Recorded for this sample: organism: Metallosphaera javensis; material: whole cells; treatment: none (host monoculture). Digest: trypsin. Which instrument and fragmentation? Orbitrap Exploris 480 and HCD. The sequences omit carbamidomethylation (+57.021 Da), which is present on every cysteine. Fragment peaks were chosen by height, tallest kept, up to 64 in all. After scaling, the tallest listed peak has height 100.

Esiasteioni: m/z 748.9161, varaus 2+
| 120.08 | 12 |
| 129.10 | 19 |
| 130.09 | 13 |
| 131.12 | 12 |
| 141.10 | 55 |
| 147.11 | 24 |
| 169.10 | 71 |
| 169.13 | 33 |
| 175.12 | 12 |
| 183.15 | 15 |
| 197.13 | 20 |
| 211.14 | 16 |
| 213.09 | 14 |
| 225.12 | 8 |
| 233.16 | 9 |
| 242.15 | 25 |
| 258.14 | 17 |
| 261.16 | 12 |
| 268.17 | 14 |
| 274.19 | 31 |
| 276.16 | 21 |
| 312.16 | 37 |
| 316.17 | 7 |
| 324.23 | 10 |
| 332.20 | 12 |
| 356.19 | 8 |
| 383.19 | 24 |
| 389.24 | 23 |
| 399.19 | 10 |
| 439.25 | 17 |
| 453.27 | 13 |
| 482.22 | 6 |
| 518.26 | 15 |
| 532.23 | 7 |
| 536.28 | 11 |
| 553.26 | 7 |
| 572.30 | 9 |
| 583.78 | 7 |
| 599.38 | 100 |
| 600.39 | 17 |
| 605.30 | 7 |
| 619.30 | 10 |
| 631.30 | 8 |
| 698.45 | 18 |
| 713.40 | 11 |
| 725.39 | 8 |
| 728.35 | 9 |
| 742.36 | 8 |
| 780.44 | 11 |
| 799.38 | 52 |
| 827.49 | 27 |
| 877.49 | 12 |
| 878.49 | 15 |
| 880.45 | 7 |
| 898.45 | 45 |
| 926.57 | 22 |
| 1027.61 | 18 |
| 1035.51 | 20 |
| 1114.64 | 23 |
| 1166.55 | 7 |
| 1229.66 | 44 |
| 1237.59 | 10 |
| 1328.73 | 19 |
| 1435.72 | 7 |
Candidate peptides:
1. APVDSTVEVPIIEK, probability 99%
Modifications: none
Elemental formula: C67H113N15O23
Monoisotopic mass: 1495.8134 Da
Neutral mass: 1495.818 Da
Order not shown by the fragments: T6-V7, P10-I11
Identified fragments: y1 (147.11), y2 (276.16), y3 (389.24), y5 (599.38), y6 (698.45), y7 (827.49), y9 (1027.61), y10 (1114.64), y11 (1229.66), y12 (1328.73), y13^2 (713.40), b2 (169.10), b3 (268.17), b4 (383.19), b8 (799.38), b9 (898.45), y1-H2O (129.10), y1-NH3 (130.09), y2-H2O (258.14), b6-H2O (553.26), b9-H2O (880.45), a2 (141.10), internal PV-CO (169.13), internal PI-CO (183.15), internal PV (197.13), internal PI (211.14), internal PVD (312.16), internal PII (324.23), internal PVDS (399.19), internal PIIE (453.27)